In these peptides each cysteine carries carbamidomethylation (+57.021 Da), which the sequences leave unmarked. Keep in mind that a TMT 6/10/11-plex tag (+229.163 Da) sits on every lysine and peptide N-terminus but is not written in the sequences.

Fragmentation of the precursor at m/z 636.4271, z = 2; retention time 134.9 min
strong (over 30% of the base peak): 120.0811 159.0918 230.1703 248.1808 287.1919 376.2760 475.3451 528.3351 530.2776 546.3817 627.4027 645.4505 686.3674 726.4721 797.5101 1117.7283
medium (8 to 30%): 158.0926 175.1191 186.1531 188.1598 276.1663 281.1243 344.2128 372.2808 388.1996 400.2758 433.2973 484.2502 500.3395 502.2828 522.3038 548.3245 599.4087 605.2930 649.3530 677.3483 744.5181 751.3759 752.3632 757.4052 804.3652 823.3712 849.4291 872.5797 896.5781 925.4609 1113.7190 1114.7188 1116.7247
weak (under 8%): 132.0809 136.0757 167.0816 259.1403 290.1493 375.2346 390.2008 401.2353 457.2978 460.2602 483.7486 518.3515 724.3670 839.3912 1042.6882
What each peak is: 230.1703: intact tag | 287.1919: b1 | 372.2808: a2 | 376.2760: y1 | 400.2758: b2 | 475.3451: y2 | 500.3395: a3 | 528.3351: b3 | 546.3817: y3 | 599.4087: a4 | 627.4027: b4 | 645.4505: y4 | 726.4721: b5 | 744.5181: y5 | 797.5101: b6 | 872.5797: y6 | 896.5781: b7
Peptide candidates: {"GLQVVAVK": "99%"}
Modifications: only the fixed ones
Molecular formula: C53[13C]8H108N12[15N]2O14
Calculated monoisotopic mass: 1270.8379 Da
Error: +1.4 ppm
Intensity explained: 47%
Backbone bonds with an ion: 7 of 7
Precursor neutral mass: 1270.840 Da
Order not fixed by the main ion series: none

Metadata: Sample organism: Homo sapiens. Recorded for this sample: material: lung tissue; clinical group: never-smoker lung adenocarcinoma without EGFR or ALK alteration; extract: tryptic peptides, high-pH reversed-phase fraction, global proteome; fraction: 21. The protease here was trypsin. MS/MS on Q Exactive, fragmentation by HCD.